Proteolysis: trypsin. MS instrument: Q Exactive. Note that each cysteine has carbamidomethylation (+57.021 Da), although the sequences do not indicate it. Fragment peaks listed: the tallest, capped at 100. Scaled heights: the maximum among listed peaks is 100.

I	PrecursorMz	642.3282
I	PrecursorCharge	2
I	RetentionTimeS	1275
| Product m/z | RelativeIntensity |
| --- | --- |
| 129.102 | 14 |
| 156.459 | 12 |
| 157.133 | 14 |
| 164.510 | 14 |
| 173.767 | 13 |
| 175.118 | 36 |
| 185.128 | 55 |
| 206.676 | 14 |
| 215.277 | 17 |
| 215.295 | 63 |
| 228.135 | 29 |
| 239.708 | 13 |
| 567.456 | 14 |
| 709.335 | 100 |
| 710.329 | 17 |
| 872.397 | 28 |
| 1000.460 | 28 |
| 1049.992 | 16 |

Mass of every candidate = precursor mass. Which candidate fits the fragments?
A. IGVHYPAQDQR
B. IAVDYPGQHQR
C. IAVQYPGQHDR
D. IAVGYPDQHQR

Option: C; peptide: IAVQYPGQHDR. Tally of matched b and y ions: 1 for A, 3 for B, 5 for C and 3 for D.

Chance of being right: 99%
Explained peaks:
175.118 y(1)+
709.335 y(6)+
872.397 y(7)+
1000.460 y(8)+
185.128 b(2)+
157.133 a(2)+
228.135 int. VQ